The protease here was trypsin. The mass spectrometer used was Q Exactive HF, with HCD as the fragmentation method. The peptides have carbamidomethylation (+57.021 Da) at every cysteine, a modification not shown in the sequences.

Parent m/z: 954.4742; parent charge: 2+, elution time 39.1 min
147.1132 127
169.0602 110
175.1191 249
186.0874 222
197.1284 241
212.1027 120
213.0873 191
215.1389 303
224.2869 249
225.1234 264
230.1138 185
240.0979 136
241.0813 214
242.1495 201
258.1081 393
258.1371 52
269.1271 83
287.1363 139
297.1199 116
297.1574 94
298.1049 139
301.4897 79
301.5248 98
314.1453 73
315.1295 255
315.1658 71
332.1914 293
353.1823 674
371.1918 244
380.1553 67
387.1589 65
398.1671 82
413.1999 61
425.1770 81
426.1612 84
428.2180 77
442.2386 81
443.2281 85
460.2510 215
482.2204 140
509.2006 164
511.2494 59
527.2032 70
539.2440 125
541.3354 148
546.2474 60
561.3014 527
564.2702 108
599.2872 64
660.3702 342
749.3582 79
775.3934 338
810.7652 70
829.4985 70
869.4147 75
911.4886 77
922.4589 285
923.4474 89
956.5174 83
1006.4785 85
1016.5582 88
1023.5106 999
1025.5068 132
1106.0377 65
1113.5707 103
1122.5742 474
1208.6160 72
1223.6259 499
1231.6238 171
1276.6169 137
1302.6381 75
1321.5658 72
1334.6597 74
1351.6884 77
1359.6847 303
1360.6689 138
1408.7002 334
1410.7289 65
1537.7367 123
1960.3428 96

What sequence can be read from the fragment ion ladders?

Converting the precursor at m/z 954.4742 (2+) to neutral mass gives 1906.934 Da.

y-ion series, C-terminus onward, starting at 19.018 (water plus a proton):
y1 147.1132: +128.0954 = K
y3 332.1914: +185.0782 = a mass that would fit A + N, or G + Q
y4 460.2510: +128.0596 = Q
y5 561.3014: +101.0504 = T
y6 660.3702: +99.0688 = V
y7 775.3934: +115.0232 = D
y8 922.4589: +147.0655 = F
y9 1023.5106: +101.0517 = T
y10 1122.5742: +99.0636 = V
y11 1223.6259: +101.0517 = T
y12 1351.6884: +128.0625 = Q
y13 1408.7002: +57.0118 = G
y14 1537.7367: +129.0365 = E
End of the y ladder to MH+: 370.20 = residues not identified by this step

Partial sequence: [370.20]EGQTVTFDVTQ[185.0782]K.

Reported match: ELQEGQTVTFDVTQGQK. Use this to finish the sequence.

370.20: ELQ, 370.185 by calculation
185.0782: GQ, 185.080 by calculation
Calculated mass 1906.927 Da; observed 1906.934 Da.

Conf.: 85%
Other possibilities: EQLEGQTVTFDVTQGQK (prob. 15%)
Peaks accounted for for the first candidate: [(147.1132, "y1"), (186.0874, "int. GQ"), (212.1027, "int. QT-H2O"), (215.1389, "a2"), (225.1234, "b2-H2O"), (230.1138, "int. QT"), (240.0979, "int. QE-H2O"), (242.1495, "int. LQ"), (258.1081, "int. QE"), (287.1363, "int. GQT"), (297.1199, "int. QEG-H2O"), (314.1453, "int. QGQ"), (315.1295, "int. QEG"), (315.1658, "y3-NH3"), (332.1914, "y3"), (353.1823, "b3-H2O"), (371.1918, "b3"), (442.2386, "y4-H2O"), (443.2281, "y4-NH3"), (460.2510, "y4"), (482.2204, "b4-H2O"), (539.2440, "b5-H2O"), (561.3014, "y5"), (660.3702, "y6"), (775.3934, "y7"), (922.4589, "y8"), (1006.4785, "y9-NH3"), (1023.5106, "y9"), (1122.5742, "y10"), (1223.6259, "y11"), (1334.6597, "y12-NH3"), (1351.6884, "y12"), (1408.7002, "y13"), (1537.7367, "y14")]